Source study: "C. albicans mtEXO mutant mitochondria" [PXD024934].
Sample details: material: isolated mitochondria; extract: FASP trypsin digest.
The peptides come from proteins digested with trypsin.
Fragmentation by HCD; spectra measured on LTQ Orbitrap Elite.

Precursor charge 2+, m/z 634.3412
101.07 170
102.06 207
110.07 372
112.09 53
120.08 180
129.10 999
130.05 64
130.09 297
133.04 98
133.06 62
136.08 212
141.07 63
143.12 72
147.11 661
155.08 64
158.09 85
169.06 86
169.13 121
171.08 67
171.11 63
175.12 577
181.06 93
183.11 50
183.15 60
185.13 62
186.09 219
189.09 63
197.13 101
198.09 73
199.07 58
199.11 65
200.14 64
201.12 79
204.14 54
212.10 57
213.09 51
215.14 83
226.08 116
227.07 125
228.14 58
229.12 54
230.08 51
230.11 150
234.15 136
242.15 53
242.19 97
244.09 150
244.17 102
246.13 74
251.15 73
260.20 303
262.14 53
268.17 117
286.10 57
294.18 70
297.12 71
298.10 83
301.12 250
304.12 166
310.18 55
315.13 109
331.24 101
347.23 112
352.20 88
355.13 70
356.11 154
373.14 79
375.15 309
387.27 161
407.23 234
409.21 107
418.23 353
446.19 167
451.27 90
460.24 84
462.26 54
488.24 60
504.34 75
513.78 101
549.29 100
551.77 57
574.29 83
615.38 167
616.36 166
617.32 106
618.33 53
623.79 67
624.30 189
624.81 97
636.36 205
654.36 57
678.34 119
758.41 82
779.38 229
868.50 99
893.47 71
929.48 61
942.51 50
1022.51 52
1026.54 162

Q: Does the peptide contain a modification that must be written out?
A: Modifications to report: none.

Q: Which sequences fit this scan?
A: ANDVTIHVPSSK
Estimated probability: 99%

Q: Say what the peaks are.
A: y1+ = 147.11, y2+ = 234.15, y4+ = 418.23, y6+ = 654.36, b2+ = 186.09, b3+ = 301.12, y1-H2O+ = 129.10, y1-NH3+ = 130.09, b2-NH3+ = 169.06, a2+ = 158.09, internal TIH = 352.20, imm H = 110.07
Probably mixed in: QDELTESDSIK/2 at m/z 632.80, with b2+ = 244.09, y2+ = 260.20, y3+ = 347.23, b3+ = 373.14, y4+ = 462.26, y5+ = 549.29, y6+ = 678.34, y7+ = 779.38